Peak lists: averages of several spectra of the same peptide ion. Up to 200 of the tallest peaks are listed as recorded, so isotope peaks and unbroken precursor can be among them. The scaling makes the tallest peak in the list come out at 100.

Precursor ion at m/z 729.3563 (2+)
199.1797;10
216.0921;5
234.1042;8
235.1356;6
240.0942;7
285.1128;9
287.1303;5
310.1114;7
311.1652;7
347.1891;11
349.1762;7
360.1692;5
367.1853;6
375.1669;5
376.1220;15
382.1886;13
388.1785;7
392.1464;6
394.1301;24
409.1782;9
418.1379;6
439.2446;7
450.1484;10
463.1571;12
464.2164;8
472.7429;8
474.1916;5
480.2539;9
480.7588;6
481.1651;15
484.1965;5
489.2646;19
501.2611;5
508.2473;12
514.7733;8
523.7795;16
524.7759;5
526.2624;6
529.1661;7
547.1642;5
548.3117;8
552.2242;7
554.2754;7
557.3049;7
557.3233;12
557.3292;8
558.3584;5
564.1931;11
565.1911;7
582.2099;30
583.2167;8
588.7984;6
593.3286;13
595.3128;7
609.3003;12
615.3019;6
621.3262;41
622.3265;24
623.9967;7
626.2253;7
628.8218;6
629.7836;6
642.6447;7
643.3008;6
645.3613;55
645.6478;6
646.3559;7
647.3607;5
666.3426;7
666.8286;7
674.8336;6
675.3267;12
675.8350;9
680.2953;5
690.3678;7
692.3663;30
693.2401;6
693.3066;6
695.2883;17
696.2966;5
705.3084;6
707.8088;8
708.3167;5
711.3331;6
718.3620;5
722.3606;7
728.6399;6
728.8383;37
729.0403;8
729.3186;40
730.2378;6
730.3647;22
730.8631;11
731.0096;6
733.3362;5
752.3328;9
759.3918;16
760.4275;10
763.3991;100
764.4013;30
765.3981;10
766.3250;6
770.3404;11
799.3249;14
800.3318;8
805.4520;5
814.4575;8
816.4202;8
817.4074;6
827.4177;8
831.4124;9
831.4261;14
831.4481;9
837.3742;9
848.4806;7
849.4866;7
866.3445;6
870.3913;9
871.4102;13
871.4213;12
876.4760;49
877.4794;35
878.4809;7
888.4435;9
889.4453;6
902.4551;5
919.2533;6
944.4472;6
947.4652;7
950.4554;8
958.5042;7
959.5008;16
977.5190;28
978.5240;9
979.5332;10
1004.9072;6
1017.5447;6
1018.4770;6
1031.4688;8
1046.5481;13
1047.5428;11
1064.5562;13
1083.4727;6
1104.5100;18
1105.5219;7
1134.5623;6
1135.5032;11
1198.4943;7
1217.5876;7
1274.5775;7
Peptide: HGDVVIAAITSC[+57.0215]TN - confident
Modified residues: carbamidomethylation on C12 | Molecular formula: C60H100N18O22S | Theoretical neutral mass: 1456.6980 Da | Matched intensity: 43% | Backbone bonds with an ion: 10 of 13 | Residues the ladder does not order: H1-D3, T13-N14
Identified fragments:
  216.0921 y2-H2O
  234.1042 y2
  310.1114 b3
  376.1220 y3-H2O
  394.1301 y3
  409.1782 b4
  463.1571 y4-H2O
  480.2539 b10-H2O(2+)
  480.7588 b10-H2O(2+) 13C
  481.1651 y4
  489.2646 b10(2+)
  508.2473 b5
  523.7795 b11-H2O(2+)
  564.1931 y5-H2O
  565.1911 y5-H2O 13C
  582.2099 y5
  583.2167 y5 13C
  593.3286 a6
  621.3262 b6
  622.3265 b6 13C
  692.3663 b7
  695.2883 y6
  696.2966 y6 13C
  763.3991 b8
  764.4013 b8 13C
  765.3981 b8 13C2
  766.3250 y7
  837.3742 y8
  848.4806 a9
  849.4866 a9 13C
  876.4760 b9
  877.4794 b9 13C
  878.4809 b9 13C2
  950.4554 y9
  959.5008 b10-H2O
  977.5190 b10
  978.5240 b10 13C
  979.5332 b10 13C2
  1046.5481 b11-H2O
  1047.5428 b11-H2O 13C
  1064.5562 b11

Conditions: Derived from Zea mays. Fragmentation was carried out by CID.